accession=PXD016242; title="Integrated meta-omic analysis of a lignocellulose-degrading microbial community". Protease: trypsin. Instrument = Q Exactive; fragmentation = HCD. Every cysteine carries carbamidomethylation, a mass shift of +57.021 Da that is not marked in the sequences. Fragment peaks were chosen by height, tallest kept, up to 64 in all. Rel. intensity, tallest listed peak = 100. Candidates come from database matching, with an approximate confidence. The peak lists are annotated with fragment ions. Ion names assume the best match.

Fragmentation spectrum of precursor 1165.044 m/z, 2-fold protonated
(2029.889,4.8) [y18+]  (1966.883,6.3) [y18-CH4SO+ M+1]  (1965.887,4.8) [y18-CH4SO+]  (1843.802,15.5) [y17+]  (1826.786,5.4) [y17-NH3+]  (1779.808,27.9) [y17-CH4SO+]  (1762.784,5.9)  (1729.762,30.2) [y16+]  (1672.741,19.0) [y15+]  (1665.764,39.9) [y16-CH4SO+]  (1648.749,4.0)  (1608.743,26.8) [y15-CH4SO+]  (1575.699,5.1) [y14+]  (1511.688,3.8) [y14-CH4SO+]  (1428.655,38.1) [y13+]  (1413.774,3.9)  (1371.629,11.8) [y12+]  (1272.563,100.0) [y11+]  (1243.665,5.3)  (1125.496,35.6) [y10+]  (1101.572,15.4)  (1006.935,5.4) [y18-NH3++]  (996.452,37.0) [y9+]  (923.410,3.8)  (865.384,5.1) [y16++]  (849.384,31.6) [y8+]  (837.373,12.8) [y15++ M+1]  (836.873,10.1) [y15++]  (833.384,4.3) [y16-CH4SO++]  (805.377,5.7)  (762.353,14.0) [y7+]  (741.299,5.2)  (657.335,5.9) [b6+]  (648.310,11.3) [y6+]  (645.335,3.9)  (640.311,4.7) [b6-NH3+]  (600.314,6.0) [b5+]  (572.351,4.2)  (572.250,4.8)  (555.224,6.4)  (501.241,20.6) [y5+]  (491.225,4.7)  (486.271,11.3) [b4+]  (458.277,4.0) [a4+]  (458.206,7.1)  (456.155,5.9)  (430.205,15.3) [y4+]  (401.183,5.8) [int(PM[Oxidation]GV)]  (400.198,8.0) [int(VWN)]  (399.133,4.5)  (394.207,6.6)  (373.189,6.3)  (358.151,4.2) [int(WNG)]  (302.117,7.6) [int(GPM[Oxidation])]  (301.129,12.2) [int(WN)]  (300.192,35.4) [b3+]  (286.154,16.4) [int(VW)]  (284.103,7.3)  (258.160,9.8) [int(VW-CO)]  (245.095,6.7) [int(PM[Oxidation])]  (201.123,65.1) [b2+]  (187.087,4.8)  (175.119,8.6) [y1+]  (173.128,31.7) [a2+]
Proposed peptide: TVVWNGPM[Oxidation]GVFEFSNFAN[Ammonia-loss]GTR (prob. 70%); else something unlisted (prob. 30%)